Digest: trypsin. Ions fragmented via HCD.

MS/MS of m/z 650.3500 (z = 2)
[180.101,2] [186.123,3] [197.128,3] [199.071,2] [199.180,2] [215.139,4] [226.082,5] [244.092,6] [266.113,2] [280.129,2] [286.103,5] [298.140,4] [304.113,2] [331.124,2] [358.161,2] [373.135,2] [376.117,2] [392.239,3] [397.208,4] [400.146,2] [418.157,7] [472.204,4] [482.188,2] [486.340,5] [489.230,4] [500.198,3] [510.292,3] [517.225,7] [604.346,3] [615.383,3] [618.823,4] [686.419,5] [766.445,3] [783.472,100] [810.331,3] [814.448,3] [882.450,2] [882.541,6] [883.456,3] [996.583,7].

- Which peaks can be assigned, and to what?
  783.472 [y7]; 517.225 [b5]; 996.583 [y9]; 418.157 [b4]; 244.092 [internal EN]; 882.541 [y8]; 286.103 [b3-H2O]; 226.082 [internal EN-H2O]; 486.340 [y4]; 686.419 [y6]; 298.140 [internal PAE]; 397.208 [internal VPAE]; 489.230 [a5]; 392.239 [y7²⁺]; 510.292 [internal PAEVL]; 197.128 [internal VP]; 615.383 [y5]; 500.198 [b5-NH3]; 766.445 [y7-NH3]; 400.146 [b4-H2O]; 331.124 [internal SEN]; 304.113 [b3]; 280.129 [internal PAE-H2O]

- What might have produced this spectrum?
  SSENVPAEVLVR (confidence 99%)

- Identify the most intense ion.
  Peak at m/z 783.472, assigned y7: the last 7 residues (PAEVLVR), charge 1+.